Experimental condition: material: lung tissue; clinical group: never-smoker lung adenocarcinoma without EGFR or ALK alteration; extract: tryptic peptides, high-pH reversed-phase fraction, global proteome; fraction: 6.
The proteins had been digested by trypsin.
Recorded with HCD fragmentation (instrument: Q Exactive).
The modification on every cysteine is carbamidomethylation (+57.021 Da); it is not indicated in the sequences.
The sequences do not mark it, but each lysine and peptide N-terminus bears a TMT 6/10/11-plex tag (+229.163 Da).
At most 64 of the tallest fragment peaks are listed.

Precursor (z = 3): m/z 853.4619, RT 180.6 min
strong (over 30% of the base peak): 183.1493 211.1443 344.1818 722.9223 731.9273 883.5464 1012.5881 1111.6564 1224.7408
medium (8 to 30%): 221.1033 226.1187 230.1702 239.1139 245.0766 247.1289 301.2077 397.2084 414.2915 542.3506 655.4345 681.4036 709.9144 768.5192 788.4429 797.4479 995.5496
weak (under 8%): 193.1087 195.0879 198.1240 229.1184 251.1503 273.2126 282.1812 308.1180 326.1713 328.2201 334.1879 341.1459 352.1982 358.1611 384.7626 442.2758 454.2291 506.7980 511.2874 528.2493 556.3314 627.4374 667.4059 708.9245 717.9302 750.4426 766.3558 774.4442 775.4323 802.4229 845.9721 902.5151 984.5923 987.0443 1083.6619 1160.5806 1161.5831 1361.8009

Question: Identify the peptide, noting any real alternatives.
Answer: ALQLLDEVLHTMPIADPQPLD
Conf.: 99%
Runners-up: -

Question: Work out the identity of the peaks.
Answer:
  183.1493 internal PI-CO
  344.1818 y3+
  211.1443 internal PI
  1012.5881 b7+
  1224.7408 b9+
  1111.6564 b8+
  722.9223 b11-H2O++
  883.5464 b6+
  731.9273 b11++
  542.3506 b3+
  226.1187 internal PQ
  397.2084 internal PIAD
  247.1289 y2+
  655.4345 b4+
  768.5192 b5+
  681.4036 b10++
  301.2077 b1+
  414.2915 b2+
  230.1702 whole tag
  788.4429 b12-H2O++
  239.1139 internal HT
  995.5496 b16++
  221.1033 internal HT-H2O
  245.0766 internal DE
  797.4479 b12++
  845.9721 b13++
  334.1879 internal LHT-H2O
  1083.6619 a8+
  251.1503 internal LH
  273.2126 a1+
  282.1812 internal PIA
  341.1459 internal DPQ
  326.1713 y3-H2O+
  984.5923 a7+
  352.1982 internal LHT
  1361.8009 b10+
  198.1240 internal PQ-CO
  229.1184 y2-H2O+
  987.0443 b16-NH3++
  358.1611 internal LDE
  902.5151 b14++
  454.2291 y4-H2O+
  627.4374 a4+

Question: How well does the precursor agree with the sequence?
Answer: Taking 853.4628 as the calculated m/z, the error equals -1.0 ppm.

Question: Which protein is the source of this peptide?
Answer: Mothers against decapentaplegic homolog 4 (SMAD4, Q13485), residues 532 to 552.